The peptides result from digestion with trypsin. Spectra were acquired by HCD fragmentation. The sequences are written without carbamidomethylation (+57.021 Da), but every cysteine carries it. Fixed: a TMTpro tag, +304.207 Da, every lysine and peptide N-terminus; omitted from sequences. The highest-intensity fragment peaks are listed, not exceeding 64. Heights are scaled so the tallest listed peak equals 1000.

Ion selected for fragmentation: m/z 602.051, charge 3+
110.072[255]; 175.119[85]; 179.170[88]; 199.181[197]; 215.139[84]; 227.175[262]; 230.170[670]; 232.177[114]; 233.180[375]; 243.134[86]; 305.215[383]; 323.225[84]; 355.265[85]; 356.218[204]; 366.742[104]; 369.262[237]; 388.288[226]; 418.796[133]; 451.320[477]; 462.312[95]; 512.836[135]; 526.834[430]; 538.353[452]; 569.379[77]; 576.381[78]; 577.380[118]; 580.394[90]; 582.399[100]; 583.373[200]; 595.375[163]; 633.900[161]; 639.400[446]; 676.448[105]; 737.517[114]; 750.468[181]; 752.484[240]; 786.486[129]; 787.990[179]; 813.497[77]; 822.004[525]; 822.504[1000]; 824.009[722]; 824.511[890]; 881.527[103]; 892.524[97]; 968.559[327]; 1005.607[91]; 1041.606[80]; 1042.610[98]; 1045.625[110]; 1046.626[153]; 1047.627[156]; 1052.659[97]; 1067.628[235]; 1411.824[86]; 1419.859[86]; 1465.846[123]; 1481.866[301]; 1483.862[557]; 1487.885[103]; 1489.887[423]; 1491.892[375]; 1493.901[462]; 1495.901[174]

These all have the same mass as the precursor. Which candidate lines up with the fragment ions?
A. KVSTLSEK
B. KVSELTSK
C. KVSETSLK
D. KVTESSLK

Result: B, KVSELTSK. The matched b and y ions number 10 for A, 15 for B, 11 for C and 6 for D.

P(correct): 99%
Marked peaks:
451.320,y1
538.353,y2
639.400,y3
526.834,b4^2
305.215,cleaved tag
968.559,y6
752.484,y4
369.262,b1^2
1067.628,y7
583.373,b5^2
633.900,b6^2
418.796,b2^2
737.517,b1
881.527,y5
1052.659,b4
462.312,b3^2